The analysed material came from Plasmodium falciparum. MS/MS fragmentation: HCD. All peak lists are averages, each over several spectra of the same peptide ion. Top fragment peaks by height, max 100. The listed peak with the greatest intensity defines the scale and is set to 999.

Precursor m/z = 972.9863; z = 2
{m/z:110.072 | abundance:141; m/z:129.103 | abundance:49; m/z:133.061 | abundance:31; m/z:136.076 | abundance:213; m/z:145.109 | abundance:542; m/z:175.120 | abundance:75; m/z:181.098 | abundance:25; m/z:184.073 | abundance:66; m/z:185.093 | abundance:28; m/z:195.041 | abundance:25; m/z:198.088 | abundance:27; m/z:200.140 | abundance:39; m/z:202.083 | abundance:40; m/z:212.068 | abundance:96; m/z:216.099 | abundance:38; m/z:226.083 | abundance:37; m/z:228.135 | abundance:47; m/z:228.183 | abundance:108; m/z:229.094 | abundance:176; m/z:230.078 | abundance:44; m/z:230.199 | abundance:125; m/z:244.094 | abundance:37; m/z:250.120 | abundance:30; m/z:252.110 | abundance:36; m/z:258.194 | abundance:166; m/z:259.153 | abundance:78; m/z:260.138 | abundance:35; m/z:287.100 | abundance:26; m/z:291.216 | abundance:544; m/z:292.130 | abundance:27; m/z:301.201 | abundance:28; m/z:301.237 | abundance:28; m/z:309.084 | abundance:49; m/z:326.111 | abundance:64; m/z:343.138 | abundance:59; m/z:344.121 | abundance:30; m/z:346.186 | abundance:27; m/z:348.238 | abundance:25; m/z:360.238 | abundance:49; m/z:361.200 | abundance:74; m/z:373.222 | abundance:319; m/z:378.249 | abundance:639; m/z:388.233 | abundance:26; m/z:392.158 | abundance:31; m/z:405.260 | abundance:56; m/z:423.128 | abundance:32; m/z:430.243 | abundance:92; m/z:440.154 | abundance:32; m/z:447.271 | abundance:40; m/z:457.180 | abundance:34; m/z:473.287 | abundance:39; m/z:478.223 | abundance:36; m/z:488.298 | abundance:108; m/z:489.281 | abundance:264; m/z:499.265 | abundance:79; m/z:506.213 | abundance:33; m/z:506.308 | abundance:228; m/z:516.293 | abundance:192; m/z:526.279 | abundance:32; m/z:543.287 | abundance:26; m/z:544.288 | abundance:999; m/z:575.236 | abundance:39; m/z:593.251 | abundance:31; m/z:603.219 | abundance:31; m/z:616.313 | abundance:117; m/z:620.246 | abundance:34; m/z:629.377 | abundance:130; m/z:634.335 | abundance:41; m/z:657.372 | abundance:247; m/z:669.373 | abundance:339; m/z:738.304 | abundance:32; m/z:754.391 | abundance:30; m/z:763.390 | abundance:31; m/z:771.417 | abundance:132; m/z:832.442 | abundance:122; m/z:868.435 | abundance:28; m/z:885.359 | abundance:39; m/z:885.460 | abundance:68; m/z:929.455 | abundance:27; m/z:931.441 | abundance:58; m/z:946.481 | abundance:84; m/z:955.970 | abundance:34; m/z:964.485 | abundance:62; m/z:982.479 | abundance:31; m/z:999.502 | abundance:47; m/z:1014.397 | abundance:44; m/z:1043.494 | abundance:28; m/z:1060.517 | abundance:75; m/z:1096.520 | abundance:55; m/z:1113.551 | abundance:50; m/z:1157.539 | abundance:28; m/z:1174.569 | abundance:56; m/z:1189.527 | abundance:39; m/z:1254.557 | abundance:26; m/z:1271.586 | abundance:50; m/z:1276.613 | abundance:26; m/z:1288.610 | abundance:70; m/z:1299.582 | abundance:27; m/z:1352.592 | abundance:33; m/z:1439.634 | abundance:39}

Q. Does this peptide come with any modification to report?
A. Yes (an iTRAQ 4-plex tag on the N-terminus and an iTRAQ 4-plex tag on K14).

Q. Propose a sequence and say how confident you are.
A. {"(itraq4)-LDGNINNNNYYQSK(itraq4)": 0.99}

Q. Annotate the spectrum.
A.
136.076 imm Y
145.109 tag ion
198.088 int(QS-H2O)
200.140 int(NI-CO)
216.099 int(QS)
228.135 int(NI)
229.094 int(NN)
230.199 a1
258.194 b1
287.100 int(DGN)
291.216 y1
292.130 int(YQ)
343.138 int(NNN)
360.238 y2-H2O
373.222 b2
378.249 y2
392.158 int(NNY)
430.243 b3
457.180 int(NNNN)
488.298 y3-H2O
489.281 y3-NH3
506.308 y3
516.293 a4
526.279 b4-H2O
544.288 b4
629.377 a5
657.372 b5
669.373 y4
754.391 b6-NH3
771.417 b6
832.442 y5
868.435 b7-NH3
885.460 b7
929.455 y6-NH3
946.481 y6
964.485 precursor-NH3++
982.479 b8-NH3
999.502 b8
1043.494 y7-NH3
1060.517 y7
1096.520 b9-NH3
1113.551 b9
1157.539 y8-NH3
1174.569 y8
1271.586 y9-NH3
1276.613 b10
1288.610 y9

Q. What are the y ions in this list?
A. y1, y2, y3, y4, y5, y6, y7, y8 and y9.

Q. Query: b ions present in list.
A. b1, b2, b3, b4, b5, b6, b7, b8, b9 and b10.